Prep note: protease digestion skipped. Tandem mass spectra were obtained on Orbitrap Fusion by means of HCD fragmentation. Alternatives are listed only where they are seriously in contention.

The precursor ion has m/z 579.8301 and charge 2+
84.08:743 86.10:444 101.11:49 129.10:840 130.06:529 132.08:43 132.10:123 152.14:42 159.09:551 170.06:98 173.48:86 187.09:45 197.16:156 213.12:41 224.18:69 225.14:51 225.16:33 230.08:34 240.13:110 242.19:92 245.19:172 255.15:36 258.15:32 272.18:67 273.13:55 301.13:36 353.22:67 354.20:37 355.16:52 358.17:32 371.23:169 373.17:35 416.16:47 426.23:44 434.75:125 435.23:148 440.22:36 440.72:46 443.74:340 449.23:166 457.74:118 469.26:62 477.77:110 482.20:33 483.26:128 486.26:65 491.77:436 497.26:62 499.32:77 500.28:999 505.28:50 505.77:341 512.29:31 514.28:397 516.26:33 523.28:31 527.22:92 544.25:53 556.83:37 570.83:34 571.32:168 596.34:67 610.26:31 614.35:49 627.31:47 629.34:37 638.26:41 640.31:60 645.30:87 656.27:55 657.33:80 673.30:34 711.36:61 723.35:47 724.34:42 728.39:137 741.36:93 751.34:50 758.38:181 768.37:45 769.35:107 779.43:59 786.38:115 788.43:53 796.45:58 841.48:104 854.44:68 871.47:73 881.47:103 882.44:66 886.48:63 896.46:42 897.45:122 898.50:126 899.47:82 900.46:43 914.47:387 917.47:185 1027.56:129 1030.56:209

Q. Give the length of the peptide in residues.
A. The peptide is 9 residues long.

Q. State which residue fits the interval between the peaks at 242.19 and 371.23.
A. A residue mass of 129.04, that of glutamate (E), matches the observed gap of 129.04.

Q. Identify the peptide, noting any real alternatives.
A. KLEKDNWLL [high]

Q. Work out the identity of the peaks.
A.
  84.08 immonium K-NH3
  86.10 immonium L/I
  101.11 a1
  132.10 y1
  159.09 immonium W
  224.18 b2-H2O
  225.16 b2-NH3
  242.19 b2
  245.19 y2
  353.22 b3-H2O
  354.20 b3-NH3
  355.16 internal EKD-H2O
  358.17 internal KDN
  371.23 b3
  373.17 internal EKD
  416.16 internal DNW
  449.23 b7-NH3++
  457.74 b7++
  486.26 internal LEKD
  499.32 b4
  505.28 b8-H2O++
  505.77 b8-NH3++
  514.28 b8++
  544.25 internal KDNW
  570.83 parent-H2O++
  571.32 parent-NH3++
  596.34 b5-H2O
  614.35 b5
  711.36 b6-NH3
  728.39 b6
  788.43 y6
  886.48 a7
  896.46 b7-H2O
  897.45 b7-NH3
  899.47 y7-H2O
  914.47 b7
  917.47 y7
  1027.56 b8
  1030.56 y8

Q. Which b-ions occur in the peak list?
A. b2, b3, b4, b5, b6, b7 and b8.

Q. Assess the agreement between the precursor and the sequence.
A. Calc. m/z 579.8295, error +1.0 ppm.

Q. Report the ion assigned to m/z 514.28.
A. The ion b8++ gives the peak at m/z 514.28; it corresponds to the first 8 residues (KLEKDNWL), charge 2+.

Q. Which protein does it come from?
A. THO complex subunit 2 (THOC2, Q8NI27), residues 957 to 965.